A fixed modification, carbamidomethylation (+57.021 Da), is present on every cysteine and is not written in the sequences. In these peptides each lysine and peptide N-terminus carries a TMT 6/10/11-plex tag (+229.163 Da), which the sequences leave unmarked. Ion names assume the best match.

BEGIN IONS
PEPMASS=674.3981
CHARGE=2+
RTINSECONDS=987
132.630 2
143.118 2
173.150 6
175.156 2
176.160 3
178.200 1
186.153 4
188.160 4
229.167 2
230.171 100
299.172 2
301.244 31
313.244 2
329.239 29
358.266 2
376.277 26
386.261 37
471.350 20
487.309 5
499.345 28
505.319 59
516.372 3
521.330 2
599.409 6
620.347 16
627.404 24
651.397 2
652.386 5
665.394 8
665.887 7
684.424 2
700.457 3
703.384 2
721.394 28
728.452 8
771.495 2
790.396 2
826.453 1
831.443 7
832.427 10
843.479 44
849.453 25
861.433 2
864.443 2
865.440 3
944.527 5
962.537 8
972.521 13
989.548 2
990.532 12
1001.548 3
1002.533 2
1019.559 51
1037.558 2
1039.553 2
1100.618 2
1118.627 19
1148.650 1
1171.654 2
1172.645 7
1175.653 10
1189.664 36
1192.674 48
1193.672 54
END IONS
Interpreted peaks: whole tag = 230.171, int(GIQ) = 299.172, a1 = 301.244, b1 = 329.239, a2 = 358.266, y1 = 376.277, b2 = 386.261, a3 = 471.350, y2-H2O = 487.309, b3 = 499.345, y2 = 505.319, a4 = 599.409, y3 = 620.347, b4 = 627.404, precursor-H2O(2+) = 665.394, precursor-NH3(2+) = 665.887, a5 = 700.457, y4-H2O = 703.384, y4 = 721.394, b5 = 728.452, b6-NH3 = 826.453, y5-H2O = 831.443, y5-NH3 = 832.427, b6 = 843.479, y5 = 849.453, y6-H2O = 944.527, y6 = 962.537, b7 = 972.521, y7-H2O = 1001.548, y7-NH3 = 1002.533, y7 = 1019.559
Peptide call: VGIQTDEK (confidence 99%)
Modified residues: only the fixed ones; Elemental formula: C53[13C]8H104N12[15N]2O19; Calculated mass: 1346.7811 Da; Matched intensity: 71%; Source protein: Glutathione reductase, mitochondrial (Gsr, P47791); Location: 325-332; Organism: Mus musculus

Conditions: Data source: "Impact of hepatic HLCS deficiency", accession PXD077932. Source species: Mus musculus. Experimental condition: run type: fraction series; material: liver; genotype: Hlcs floxed; time: 24 h fasted; tmt mix: eGFP-injected control and iCre-injected Hlcs liver knockout; fraction: 1. Peptides were produced with trypsin as the protease. Run on Orbitrap Fusion Lumos, fragmented with HCD.